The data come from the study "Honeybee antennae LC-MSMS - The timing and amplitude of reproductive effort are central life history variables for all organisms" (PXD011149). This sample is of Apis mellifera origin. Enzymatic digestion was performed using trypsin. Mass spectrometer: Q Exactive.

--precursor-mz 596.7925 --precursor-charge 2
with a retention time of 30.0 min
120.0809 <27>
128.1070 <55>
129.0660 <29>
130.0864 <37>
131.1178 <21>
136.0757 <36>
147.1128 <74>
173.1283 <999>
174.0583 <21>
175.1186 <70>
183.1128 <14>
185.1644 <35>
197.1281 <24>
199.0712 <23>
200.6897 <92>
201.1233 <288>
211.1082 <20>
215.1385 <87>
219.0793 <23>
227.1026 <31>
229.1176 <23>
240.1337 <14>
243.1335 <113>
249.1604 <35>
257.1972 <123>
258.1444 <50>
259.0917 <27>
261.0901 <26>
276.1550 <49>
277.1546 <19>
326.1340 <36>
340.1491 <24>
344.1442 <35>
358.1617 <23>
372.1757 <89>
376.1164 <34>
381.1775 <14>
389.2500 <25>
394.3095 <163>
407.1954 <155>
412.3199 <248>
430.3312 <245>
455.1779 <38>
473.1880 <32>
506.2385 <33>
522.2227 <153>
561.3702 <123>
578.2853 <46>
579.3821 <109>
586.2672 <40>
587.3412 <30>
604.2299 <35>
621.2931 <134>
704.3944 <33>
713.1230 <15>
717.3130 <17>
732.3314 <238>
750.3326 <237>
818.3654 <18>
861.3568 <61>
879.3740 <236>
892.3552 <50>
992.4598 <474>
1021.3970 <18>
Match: TVLEEVDMEK [99%]
Chemical formula: C50H85N11O20S; Precursor error: +1.0 ppm; Matched intensity: 60%; Source protein: Microtubule-associated protein futsch (LOC725131, A0A7M7SP15); Protein positions: 1328-1337
Ion assignments: 147.1128 is y_1 +K | 276.1550 is y_2 +E | 407.1954 is y_3 +M | 522.2227 is y_4 +D | 621.2931 is y_5 +V | 750.3326 is y_6 +E | 879.3740 is y_7 +E | 992.4598 is y_8 +L | 201.1233 is b_2 +TV | 130.0864 is y_1-NH3 | 258.1444 is y_2-H2O | 183.1128 is b_2-H2O | 173.1283 is a_2 | 211.1082 is internal-EV-H2O | 215.1385 is internal-LE-CO | 229.1176 is internal-EV | 243.1335 is internal-LE | 259.0917 is internal-EE | 261.0901 is internal-ME | 326.1340 is internal-EVD-H2O | 340.1491 is internal-EEV-H2O | 344.1442 is internal-EVD | 358.1617 is internal-EEV | 372.1757 is internal-LEE | 376.1164 is internal-DME | 473.1880 is internal-EEVD